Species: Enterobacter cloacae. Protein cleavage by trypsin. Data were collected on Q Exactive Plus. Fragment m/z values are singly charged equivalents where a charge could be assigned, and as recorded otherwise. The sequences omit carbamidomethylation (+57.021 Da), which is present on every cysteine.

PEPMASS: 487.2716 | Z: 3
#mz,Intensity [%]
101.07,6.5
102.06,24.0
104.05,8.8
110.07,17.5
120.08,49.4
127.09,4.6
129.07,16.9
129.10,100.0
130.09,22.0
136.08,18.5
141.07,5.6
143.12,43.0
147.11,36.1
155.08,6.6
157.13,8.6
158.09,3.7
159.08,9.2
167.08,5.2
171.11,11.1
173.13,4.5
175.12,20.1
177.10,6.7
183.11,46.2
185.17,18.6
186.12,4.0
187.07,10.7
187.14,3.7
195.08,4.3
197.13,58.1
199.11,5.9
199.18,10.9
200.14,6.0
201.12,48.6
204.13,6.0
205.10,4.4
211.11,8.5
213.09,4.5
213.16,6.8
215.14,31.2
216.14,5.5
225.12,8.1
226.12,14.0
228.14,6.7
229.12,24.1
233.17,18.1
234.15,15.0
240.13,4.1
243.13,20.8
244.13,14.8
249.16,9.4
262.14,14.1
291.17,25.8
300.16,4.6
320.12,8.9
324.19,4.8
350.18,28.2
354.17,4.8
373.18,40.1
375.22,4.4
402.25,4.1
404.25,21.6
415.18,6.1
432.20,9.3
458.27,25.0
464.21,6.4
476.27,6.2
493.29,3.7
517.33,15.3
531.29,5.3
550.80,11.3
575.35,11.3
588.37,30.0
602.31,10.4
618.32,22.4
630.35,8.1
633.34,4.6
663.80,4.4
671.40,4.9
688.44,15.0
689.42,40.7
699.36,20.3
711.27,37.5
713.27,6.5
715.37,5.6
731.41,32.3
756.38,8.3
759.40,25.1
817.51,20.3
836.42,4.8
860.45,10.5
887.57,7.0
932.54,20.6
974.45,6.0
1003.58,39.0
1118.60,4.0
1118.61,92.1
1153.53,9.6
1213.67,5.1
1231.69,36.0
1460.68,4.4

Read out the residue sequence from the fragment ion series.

The precursor sits at m/z 487.2716 with charge 3+, so the neutral mass is 1458.793 Da.

y-ion series, C-terminus onward, starting at 19.018 (water plus a proton):
y1 147.11: +128.09 = K
y2 234.15: +87.04 = S
y3 291.17: +57.02 = G
y4 404.25: +113.08 = L/I
y5 517.33: +113.08 = L/I
y6 588.37: +71.04 = A
y7 689.42: +101.05 = T
y8 817.51: +128.09 = K
y9 932.54: +115.03 = D
y10 1003.58: +71.04 = A
y11 1118.61: +115.03 = D
y12 1231.69: +113.08 = L/I
From the last y ion to the intact peptide (MH+): 228.11 = a mass that would fit D + L/I, or E + V, or M + P

From these steps alone: [gap 228.11]LDADKTALLGSK. Each L may be isoleucine.

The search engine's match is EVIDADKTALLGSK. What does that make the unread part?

The gap of 228.11 is EV, calculated 228.111.
Calculated mass 1458.793 Da; observed 1458.793 Da.

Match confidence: 99%
Ions assigned: 147.11 -> y1; 234.15 -> y2; 291.17 -> y3; 404.25 -> y4; 517.33 -> y5; 588.37 -> y6; 689.42 -> y7; 817.51 -> y8; 932.54 -> y9; 1003.58 -> y10; 1118.61 -> y11; 1231.69 -> y12; 229.12 -> b2; 129.10 -> y1-H2O; 130.09 -> y1-NH3; 216.14 -> y2-H2O; 493.29 -> y10-H2O²⁺; 550.80 -> y11-H2O²⁺; 1213.67 -> y12-H2O; 211.11 -> b2-H2O; 324.19 -> b3-H2O; 102.06 -> a1; 201.12 -> a2; 300.16 -> int(IDA); 415.18 -> int(IDAD)